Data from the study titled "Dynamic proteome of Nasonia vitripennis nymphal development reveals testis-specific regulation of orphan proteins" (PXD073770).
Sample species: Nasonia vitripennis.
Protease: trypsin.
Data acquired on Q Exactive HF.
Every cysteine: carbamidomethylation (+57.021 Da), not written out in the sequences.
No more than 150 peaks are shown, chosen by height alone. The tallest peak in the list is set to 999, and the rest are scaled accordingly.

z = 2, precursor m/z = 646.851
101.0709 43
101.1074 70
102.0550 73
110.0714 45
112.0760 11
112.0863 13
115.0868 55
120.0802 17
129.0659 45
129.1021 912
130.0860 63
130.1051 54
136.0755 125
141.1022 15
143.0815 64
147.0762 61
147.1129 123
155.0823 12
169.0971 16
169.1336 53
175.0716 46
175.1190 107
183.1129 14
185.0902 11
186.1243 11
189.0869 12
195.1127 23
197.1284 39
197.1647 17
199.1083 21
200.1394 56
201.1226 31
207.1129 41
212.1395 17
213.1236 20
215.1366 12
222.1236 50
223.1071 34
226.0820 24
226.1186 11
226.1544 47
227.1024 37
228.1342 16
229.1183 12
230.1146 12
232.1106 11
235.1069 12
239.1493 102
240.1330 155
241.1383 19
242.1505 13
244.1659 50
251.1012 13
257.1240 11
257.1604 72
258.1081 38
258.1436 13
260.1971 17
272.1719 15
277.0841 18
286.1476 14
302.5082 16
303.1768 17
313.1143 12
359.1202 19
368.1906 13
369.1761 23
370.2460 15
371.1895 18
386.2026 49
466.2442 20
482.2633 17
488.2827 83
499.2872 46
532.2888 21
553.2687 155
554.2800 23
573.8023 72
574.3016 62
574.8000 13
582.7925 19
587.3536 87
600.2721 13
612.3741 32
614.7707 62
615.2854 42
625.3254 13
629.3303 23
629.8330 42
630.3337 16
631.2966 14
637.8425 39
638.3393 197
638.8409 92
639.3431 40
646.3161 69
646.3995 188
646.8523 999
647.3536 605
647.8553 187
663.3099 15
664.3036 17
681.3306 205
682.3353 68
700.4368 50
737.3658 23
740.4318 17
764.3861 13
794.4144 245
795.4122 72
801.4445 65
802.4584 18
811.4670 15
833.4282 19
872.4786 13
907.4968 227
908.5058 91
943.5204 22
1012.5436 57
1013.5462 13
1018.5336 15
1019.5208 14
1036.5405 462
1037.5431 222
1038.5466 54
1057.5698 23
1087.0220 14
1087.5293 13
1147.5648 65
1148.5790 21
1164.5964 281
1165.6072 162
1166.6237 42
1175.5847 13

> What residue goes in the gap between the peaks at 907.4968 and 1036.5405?
Here the gap is 129.0437, a match for glutamate (E) with its residue mass of 129.0426.

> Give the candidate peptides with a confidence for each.
KQELLQSYQR
Confidence: 99%

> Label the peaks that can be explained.
175.1190,y_1
303.1768,y_2
466.2442,y_3
553.2687,y_4
681.3306,y_5
794.4144,y_6
907.4968,y_7
1036.5405,y_8
1164.5964,y_9
257.1604,b_2
386.2026,b_3
499.2872,b_4
612.3741,b_5
740.4318,b_6
286.1476,y_2-NH3
664.3036,y_5-NH3
1018.5336,y_8-H2O
1019.5208,y_8-NH3
1147.5648,y_9-NH3
573.8023,y_9-H2O^2
239.1493,b_2-H2O
240.1330,b_2-NH3
368.1906,b_3-H2O
369.1761,b_3-NH3
482.2633,b_4-NH3
101.1074,a_1
637.8425,prec-H2O^2
638.3393,prec-NH3^2
646.8523,prec^2
223.1071,internal-SY-CO
242.1505,internal-LQ
251.1012,internal-SY
371.1895,internal-QEL
101.0709,imm(Q)
102.0550,imm(E)
112.0863,imm(R-NH3)
136.0755,imm(Y)
241.1383,b_2-NH3 iso1
574.3016,y_9-H2O^2 iso1
574.8000,y_9-H2O^2 iso2
638.8409,prec-NH3^2 iso1
639.3431,prec-NH3^2 iso2
647.3536,prec^2 iso1
647.8553,prec^2 iso2
682.3353,y_5 iso1
795.4122,y_6 iso1
Apparently also in the isolation window: EAGEGLIAAGNHR, 2+, precursor 647.83. Ions: b_3 258.1081, y_5 554.2800, y_9 908.5058, y_10 1037.5431, y_12 1165.6072